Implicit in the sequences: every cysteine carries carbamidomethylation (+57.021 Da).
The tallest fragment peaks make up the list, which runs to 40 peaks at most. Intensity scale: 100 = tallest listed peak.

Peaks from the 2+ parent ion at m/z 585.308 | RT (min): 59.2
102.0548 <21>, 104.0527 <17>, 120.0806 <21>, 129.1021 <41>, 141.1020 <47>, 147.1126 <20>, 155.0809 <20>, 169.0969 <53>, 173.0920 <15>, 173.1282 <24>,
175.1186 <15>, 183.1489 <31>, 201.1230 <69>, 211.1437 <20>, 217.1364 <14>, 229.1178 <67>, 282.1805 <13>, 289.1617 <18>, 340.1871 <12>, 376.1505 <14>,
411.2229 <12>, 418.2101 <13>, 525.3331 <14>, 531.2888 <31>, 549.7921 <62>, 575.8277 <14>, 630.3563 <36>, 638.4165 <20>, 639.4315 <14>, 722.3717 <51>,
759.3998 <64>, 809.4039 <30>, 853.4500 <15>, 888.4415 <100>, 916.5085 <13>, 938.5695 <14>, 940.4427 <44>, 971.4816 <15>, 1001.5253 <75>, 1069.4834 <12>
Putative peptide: APLEEVIENR
P(correct): 99%
PTMs: none
Molecular formula: C50H84N14O18
Calculated mass: 1168.6088 Da
Cleavages seen: 8 of 9
Precursor neutral mass: 1168.601 Da
Order not fixed by the main ion series: I7-E8
Matched peaks:
mz,ion
175.1186,y1 +R
289.1617,y2 +N
531.2888,y4 +IE
630.3563,y5 +V
759.3998,y6 +E
888.4415,y7 +E
1001.5253,y8 +L
549.7921,y9(2+) +P
169.0969,b2 +AP
282.1805,b3 +L
411.2229,b4 +E
141.1020,a2
183.1489,int. PL-CO
211.1437,int. PL
340.1871,int. PLE
102.0548,immonium E
Probable second peptide in the scan: VEMSPYDLSK, charge 2, m/z 584.78; its peaks: y1 147.1126, b2 229.1178, y6 722.3717, y7 809.4039, y8 940.4427, y9 1069.4834

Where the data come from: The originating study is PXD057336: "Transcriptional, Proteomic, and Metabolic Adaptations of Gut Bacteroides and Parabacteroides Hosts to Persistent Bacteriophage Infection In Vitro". Cleavage enzyme: trypsin. The spectra come from Orbitrap Exploris 480, and fragmentation was by HCD.